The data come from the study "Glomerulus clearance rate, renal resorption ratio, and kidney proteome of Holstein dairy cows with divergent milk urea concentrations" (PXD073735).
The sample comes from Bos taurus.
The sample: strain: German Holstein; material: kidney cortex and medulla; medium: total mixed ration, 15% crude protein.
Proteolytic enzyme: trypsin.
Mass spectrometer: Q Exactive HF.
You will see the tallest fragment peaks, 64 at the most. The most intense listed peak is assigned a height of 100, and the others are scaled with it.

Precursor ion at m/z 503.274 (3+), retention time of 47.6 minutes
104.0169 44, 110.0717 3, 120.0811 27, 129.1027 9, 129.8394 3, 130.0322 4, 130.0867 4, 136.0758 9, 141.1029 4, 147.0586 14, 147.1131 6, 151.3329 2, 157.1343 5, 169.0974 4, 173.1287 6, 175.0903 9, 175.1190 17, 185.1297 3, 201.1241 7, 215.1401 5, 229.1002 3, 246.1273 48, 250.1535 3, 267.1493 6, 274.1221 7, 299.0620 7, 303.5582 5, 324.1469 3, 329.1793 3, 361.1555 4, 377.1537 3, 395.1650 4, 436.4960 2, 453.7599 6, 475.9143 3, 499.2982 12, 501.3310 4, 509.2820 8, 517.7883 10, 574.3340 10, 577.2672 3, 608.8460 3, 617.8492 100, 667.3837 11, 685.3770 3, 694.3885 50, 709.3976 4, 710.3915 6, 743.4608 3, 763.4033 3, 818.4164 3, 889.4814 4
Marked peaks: 175.1190 -> y(1); 501.3310 -> y(4); 743.4608 -> y(6); 453.7599 -> y(7)(2+); 517.7883 -> y(8)(2+); 574.3340 -> y(9)(2+); 617.8492 -> y(10)(2+); 667.3837 -> y(11)(2+); 274.1221 -> b(2); 361.1555 -> b(3); 889.4814 -> y(7)-NH3; 509.2820 -> y(8)-NH3(2+); 608.8460 -> y(10)-H2O(2+); 147.0586 -> a(1); 246.1273 -> a(2); 173.1287 -> int. SI-CO; 201.1241 -> int. SI; 329.1793 -> int. SIQ; 136.0758 -> immonium Y
Rank 1: C[Propionamide]VSIQYLEAVRR (prob. 99%)
PTMs: propionamide on C1
Molecular formula: C65H110N20O19S
Share of listed intensity explained: 52%
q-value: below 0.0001
Protein: N-acyl-aliphatic-L-amino acid amidohydrolase (ACY1, F1MR63)
Protein positions: 133-144
Species: Bos taurus
Precursor neutral mass: 1506.800 Da